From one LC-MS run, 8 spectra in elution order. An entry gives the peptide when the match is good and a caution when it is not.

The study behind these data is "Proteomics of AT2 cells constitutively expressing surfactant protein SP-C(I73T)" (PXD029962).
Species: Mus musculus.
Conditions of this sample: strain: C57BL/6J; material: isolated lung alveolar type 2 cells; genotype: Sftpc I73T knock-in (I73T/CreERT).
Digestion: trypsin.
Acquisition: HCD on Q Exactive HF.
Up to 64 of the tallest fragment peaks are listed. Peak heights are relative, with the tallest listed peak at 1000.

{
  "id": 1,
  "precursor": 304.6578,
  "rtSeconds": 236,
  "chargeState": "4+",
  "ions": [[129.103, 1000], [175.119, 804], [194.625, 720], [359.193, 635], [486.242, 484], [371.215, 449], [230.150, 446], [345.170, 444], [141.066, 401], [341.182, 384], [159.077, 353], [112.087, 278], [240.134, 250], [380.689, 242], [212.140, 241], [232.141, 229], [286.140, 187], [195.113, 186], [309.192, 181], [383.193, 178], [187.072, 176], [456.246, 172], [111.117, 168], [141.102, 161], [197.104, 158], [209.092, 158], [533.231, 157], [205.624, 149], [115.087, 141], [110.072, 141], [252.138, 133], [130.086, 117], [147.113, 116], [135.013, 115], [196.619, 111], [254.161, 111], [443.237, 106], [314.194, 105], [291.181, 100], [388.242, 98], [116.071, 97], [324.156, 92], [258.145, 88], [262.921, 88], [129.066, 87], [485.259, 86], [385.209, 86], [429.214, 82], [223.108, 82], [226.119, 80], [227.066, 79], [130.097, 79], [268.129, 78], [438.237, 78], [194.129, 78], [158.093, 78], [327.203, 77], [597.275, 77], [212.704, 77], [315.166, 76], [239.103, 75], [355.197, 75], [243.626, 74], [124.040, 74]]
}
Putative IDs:
1) TKEPAGEN(+0.98)GRR: 98%
Theoretical neutral mass: 1214.6004 Da
Precursor error: +1.4 ppm
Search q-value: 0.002
Protein's organism: Mus musculus
Order not shown by the fragments: T1-K2, G6-E7, G9-R10
Marked peaks:
y1: 175.119
y3: 388.242
y3++: 194.625
y3+++: 130.086
y4++: 252.138
y6++: 345.170
y7++: 380.689
y8++: 429.214
b2: 230.150
b3: 359.193
b4: 456.246
y1-NH3: 158.093
y2-NH3: 314.194
y3-NH3: 371.215
y4-H2O: 485.259
y4-NH3: 486.242
y4-NH3++: 243.626
b2-H2O: 212.140
b3-H2O: 341.182
b4-H2O: 438.237
int. AG: 129.066
int. GE-CO: 159.077
int. GE: 187.072
int. PAG: 226.119
int. KE-H2O: 240.134
int. KE: 258.145
int. KEP: 355.197
immonium R-NH3: 112.087

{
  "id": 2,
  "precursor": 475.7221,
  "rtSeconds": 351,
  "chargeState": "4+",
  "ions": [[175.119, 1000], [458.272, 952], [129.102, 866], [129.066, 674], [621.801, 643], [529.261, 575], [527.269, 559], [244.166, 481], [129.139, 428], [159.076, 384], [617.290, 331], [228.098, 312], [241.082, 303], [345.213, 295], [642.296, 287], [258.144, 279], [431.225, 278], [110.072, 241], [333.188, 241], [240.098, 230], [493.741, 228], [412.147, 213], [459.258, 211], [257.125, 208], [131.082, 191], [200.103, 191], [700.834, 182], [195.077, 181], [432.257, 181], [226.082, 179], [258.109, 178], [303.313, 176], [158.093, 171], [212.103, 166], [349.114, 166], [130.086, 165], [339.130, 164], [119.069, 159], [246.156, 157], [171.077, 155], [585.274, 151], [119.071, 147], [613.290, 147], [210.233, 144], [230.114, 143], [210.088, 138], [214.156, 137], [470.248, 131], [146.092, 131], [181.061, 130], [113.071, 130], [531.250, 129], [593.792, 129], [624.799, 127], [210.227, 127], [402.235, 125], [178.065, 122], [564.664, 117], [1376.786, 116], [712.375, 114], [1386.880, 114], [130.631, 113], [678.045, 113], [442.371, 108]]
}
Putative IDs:
1) GAQENGTGQATSRN(+0.98)GHSAR: 98%
Theoretical neutral mass: 1898.8579 Da
Precursor error: +0.7 ppm
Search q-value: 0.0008
Protein's organism: Mus musculus
Order not shown by the fragments: G1-A2, E4-N5, G6-T7, G8-Q9, T11-R13
Marked peaks:
y1: 175.119
y2: 246.156
y3: 333.188
y4: 470.248
y5: 527.269
y6: 642.296
y9++: 493.741
y10++: 529.261
y12++: 621.801
y14++: 700.834
b2: 129.066
b3: 257.125
y1-NH3: 158.093
y12-NH3++: 613.290
b3-NH3: 240.098
immonium H: 110.072

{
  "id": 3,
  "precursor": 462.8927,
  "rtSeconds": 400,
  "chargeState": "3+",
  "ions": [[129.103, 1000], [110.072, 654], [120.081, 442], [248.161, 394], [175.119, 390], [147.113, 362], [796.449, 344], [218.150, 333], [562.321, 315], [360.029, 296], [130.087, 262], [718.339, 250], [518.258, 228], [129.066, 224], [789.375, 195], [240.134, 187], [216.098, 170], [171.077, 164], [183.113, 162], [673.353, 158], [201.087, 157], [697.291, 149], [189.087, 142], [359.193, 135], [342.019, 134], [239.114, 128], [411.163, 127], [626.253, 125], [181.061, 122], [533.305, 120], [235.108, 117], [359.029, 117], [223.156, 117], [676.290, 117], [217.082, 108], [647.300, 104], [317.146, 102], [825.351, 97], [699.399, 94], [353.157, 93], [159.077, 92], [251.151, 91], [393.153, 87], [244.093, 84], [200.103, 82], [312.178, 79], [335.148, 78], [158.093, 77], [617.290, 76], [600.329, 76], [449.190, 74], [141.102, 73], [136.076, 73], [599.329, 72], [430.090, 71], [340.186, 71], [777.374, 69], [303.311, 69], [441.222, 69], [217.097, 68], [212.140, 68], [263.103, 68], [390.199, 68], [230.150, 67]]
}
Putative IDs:
1) SQHTGN(+0.98)AQVSQTK: 95%
Theoretical neutral mass: 1385.6535 Da
Precursor error: +2.0 ppm
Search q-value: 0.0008
Protein's organism: Mus musculus
Order not shown by the fragments: S1-Q2, T4-N6, V9-Q11
Marked peaks:
y1: 147.113
y2: 248.161
y5: 562.321
b2: 216.098
b3: 353.157
b6: 626.253
b7: 697.291
b8: 825.351
y1-H2O: 129.103
y1-NH3: 130.087
y2-H2O: 230.150
y3-NH3: 359.193
y6-NH3: 673.353
b3-H2O: 335.148
int. GN(+0.98)A: 244.093
int. SQT: 317.146
int. HTGN(+0.98): 411.163
immonium H: 110.072

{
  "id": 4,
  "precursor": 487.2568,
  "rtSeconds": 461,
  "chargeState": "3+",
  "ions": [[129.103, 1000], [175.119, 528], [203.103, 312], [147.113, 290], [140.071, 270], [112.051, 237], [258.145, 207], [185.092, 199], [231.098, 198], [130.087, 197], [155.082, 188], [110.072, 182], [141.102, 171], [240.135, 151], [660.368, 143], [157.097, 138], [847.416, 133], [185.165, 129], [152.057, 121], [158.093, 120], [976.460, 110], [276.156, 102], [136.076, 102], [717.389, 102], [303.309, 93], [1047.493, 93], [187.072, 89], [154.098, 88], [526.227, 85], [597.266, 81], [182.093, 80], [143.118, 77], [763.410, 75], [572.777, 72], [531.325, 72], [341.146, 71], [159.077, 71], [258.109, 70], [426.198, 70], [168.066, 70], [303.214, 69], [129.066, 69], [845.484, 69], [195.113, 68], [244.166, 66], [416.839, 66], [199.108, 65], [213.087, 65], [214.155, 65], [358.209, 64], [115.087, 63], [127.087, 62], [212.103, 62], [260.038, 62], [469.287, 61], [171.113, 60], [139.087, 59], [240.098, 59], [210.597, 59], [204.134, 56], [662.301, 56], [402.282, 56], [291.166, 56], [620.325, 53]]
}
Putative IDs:
1) QATENAK(+57.02)EEVKR: 70%
Marked peaks:
y1: 175.119
y2: 303.214
y3: 402.282
y4: 531.325
y5: 660.368
y6: 845.484
y1-NH3: 158.093
b2-H2O: 182.093
b5-H2O: 526.227
b6-H2O: 597.266

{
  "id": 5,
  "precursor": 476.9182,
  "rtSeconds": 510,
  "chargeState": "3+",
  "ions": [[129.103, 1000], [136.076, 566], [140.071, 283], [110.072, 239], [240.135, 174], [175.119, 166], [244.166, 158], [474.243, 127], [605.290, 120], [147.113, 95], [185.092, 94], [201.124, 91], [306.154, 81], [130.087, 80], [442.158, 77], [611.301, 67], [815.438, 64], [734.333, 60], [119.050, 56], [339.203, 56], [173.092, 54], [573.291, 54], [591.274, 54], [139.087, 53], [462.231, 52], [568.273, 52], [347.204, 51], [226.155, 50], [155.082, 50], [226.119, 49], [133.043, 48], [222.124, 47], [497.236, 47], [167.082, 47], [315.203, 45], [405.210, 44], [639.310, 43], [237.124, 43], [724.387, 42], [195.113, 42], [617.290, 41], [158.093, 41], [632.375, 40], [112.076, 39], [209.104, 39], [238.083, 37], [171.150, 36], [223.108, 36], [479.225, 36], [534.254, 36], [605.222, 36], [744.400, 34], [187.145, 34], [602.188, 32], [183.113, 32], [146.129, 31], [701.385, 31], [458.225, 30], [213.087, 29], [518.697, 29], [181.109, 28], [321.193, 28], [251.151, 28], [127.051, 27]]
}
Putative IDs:
1) Q(-17.03)KVVEKEAETER: 35%
Marked peaks:
y1: 175.119
y3: 405.210
y4: 534.254
y5: 605.290
y6: 734.333
b2: 240.135
b3: 339.203
y1-NH3: 158.093
b2-H2O: 222.124
b2-NH3: 223.108
b3-H2O: 321.193

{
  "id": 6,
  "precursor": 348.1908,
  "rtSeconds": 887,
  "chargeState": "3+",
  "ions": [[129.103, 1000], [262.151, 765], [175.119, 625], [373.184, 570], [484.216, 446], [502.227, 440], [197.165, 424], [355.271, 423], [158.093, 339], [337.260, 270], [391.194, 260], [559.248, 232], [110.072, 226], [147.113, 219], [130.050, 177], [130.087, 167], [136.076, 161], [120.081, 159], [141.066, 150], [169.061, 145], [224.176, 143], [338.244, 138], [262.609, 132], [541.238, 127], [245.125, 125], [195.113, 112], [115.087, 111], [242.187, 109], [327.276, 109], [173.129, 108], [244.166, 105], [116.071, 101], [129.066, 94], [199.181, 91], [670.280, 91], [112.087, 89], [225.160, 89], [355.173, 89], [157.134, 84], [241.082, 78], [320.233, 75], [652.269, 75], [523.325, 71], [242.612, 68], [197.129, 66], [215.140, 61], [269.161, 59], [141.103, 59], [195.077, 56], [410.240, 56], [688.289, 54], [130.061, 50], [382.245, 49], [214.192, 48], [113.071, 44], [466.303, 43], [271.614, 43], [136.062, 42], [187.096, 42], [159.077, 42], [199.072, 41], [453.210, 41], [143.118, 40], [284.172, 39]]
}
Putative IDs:
1) KLLEGEE(-18.01)SR: 70%
2) KLLEGE(-18.01)ESR: 20%
Marked peaks, taking the likeliest candidate:
y1: 175.119
y2: 262.151
y3: 373.184
y3++: 187.096
y4: 502.227
y5: 559.248
y6: 688.289
b2: 242.187
b3: 355.271
y1-NH3: 158.093
y2-NH3: 245.125
y3-H2O: 355.173
y4-H2O: 484.216
y4-H2O++: 242.612
y5-H2O: 541.238
y5-NH3++: 271.614
y6-H2O: 670.280
b2-H2O: 224.176
b2-NH3: 225.160
b3-H2O: 337.260
b3-NH3: 338.244
b4-H2O: 466.303
b5-H2O: 523.325
a2: 214.192
a3: 327.276
int. E(-18.01)S: 199.072
int. EE(-18.01): 241.082
immonium R-NH3: 112.087

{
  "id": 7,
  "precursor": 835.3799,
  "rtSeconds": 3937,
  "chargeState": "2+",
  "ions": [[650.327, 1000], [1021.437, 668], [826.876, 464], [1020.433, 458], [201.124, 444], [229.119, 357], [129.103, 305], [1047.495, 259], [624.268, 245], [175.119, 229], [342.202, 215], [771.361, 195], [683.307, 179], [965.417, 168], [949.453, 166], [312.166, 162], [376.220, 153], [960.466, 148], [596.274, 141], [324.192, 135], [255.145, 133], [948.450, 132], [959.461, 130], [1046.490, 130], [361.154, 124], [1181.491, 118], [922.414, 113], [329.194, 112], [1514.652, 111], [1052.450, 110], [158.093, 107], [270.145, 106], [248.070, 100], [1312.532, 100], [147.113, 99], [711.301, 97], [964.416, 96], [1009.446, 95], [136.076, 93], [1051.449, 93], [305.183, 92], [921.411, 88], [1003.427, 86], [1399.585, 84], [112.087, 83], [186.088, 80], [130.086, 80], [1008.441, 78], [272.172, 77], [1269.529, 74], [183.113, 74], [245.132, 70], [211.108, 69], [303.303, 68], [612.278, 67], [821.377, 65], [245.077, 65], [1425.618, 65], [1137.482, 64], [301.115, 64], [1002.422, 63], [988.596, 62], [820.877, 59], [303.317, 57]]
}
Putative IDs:
1) EVLMESPPDYSAGPR and a sodium ion in place of a proton (+21.982 Da), position not fixed by the fragments: 90%
Protein's organism: Mus musculus
Marked peaks:
y1: 175.119
y2: 272.172
y3: 329.194
y6: 650.327
y9: 959.461
y10: 1046.490
b2: 229.119
b3: 342.202
b5: 624.268
b6: 711.301
b9: 1020.433
y1-NH3: 158.093
y2-NH3: 255.145
y3-NH3: 312.166
b2-H2O: 211.108
b3-H2O: 324.192
b9-H2O: 1002.422
a2: 201.124
a5: 596.274
a6: 683.307
int. LM: 245.132
immonium R-NH3: 112.087
immonium Y: 136.076
y9 M+1: 960.466

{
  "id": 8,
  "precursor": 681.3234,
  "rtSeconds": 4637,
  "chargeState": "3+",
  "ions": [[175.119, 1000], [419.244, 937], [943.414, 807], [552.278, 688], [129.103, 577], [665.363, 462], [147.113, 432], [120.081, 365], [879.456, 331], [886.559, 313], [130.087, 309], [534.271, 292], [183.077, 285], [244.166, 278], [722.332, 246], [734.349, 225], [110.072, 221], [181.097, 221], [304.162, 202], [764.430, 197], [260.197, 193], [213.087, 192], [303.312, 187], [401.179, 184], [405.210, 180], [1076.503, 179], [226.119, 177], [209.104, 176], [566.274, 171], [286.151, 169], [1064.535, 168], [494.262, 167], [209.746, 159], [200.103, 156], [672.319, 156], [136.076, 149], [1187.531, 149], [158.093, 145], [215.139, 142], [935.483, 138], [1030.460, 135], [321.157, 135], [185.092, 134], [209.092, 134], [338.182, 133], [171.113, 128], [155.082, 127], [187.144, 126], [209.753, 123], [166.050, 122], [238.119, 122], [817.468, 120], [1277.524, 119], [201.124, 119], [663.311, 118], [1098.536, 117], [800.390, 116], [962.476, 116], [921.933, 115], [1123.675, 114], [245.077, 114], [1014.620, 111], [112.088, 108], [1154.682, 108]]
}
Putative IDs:
1) AQNDRETQSMDVIFTER as its M+2 isotope: 99%
Theoretical neutral mass: 2038.9378 Da
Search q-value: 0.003
Protein's organism: Mus musculus
Order not shown by the fragments: A1-Q2, N3-S9
Marked peaks:
y1: 175.119
y2: 304.162
y3: 405.210
y4: 552.278
y5: 665.363
y6: 764.430
y7: 879.456
b2: 200.103
b9: 1030.460
y1-NH3: 158.093
y4-H2O: 534.271
b2-NH3: 183.077
a3: 286.151
int. DRE: 401.179
immonium R-NH3: 112.088
immonium F: 120.081